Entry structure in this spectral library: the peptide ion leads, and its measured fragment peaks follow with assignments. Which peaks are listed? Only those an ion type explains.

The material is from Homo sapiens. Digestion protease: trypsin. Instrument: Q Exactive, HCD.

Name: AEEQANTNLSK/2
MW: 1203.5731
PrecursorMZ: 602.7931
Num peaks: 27
101.071 12 immonium Q
102.055 29 immonium E
129.102 75 y1-H2O+
130.086 18 y1-NH3+
147.112 34 y1+
173.092 100 a2+
201.087 99 b2+
216.097 12 internal NT
216.133 8 y2-H2O+
234.144 36 y2+
240.097 37 internal EQ-H2O
241.081 17 internal EE-H2O
258.108 14 internal EQ
259.092 9 internal EE
330.127 13 b3+
347.228 16 y3+
429.227 9 y8-H2O++
461.271 18 y4+
529.226 8 b5+
562.319 33 y5+
659.336 11 y6-NH3+
676.361 54 y6+
747.397 97 y7+
858.432 41 y8-NH3+
875.454 33 y8+
986.485 18 y9-H2O+
1004.500 56 y9+
Estimated probability: 99%

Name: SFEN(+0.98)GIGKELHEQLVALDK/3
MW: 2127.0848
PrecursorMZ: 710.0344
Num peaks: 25
101.071 9 immonium Q
102.055 12 immonium E
110.071 17 immonium H
120.081 36 immonium F
129.102 58 y1-H2O+
130.086 13 y1-NH3+
147.113 19 y1+
186.123 6 internal GK
201.123 8 internal LD-CO
207.113 100 a2+
228.134 7 internal GIG
229.118 16 internal LD
235.107 34 b2+
262.139 13 y2+
375.225 5 y3+
446.261 14 y4+
545.328 5 y5+
740.410 11 y13++
825.467 9 y15++
882.977 19 y16++
915.511 7 y8+
938.495 7 y17-H2O++
947.499 9 y17++
1052.571 7 y9+
1294.704 5 y11+
Estimated probability: 98%

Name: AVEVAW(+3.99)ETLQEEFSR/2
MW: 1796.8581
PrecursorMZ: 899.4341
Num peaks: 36
101.071 7 immonium Q
102.055 11 immonium E
120.081 12 immonium F
143.118 47 a2+
171.112 72 b2+
175.119 18 y1+
201.123 17 internal VE-CO
229.118 17 internal VE
242.149 7 internal LQ
262.118 10 internal AW(+3.99)
262.151 11 y2+
282.144 6 b3-H2O+
300.155 72 b3+
361.186 5 internal VAW(+3.99)
371.192 12 internal LQE
371.229 9 a4+
399.223 18 b4+
409.219 15 y3+
452.248 5 b5-H2O+
470.260 7 b5+
538.260 18 y4+
667.303 24 y5+
691.317 8 y11-H2O++
778.328 5 y6-NH3+
795.361 36 y6+
908.444 28 y7+
1009.492 52 y8+
1120.519 18 y9-H2O+
1138.534 59 y9+
1310.599 11 y10-H2O+
1328.609 63 y10+
1381.630 7 y11-H2O+
1382.610 6 y11-NH3+
1399.646 100 y11+
1498.715 24 y12+
1627.758 11 y13+
Estimated probability: 90%